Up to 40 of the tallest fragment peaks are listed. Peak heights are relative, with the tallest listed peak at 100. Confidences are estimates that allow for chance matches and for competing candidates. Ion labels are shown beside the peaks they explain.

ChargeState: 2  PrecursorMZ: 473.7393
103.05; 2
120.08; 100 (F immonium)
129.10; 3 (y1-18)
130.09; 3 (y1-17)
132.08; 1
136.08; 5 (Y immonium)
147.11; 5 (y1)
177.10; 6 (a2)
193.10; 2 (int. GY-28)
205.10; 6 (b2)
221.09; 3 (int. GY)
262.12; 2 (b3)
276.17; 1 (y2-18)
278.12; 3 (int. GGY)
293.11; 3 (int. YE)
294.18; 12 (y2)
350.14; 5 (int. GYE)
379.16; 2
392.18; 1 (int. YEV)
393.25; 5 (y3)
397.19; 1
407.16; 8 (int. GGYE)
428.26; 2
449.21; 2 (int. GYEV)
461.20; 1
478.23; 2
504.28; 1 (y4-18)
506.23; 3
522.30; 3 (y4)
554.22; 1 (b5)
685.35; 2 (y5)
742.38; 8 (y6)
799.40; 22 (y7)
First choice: FGGYEVFK [confident]
Modified residues: none; Chemical formula: C47H63N9O12; Calculated mass: 945.4596 Da; Error: +4.7 ppm; Share of listed intensity explained: 93%; Protein: Mitochondrial phosphate carrier protein (MIR1, P23641); Position in protein: 91-98; Species: Saccharomyces cerevisiae; Measured neutral mass: 945.464 Da; Order not fixed by the main ion series: none

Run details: Sample source (organism): Saccharomyces cerevisiae. The sample was digested using trypsin. Fragmentation by HCD.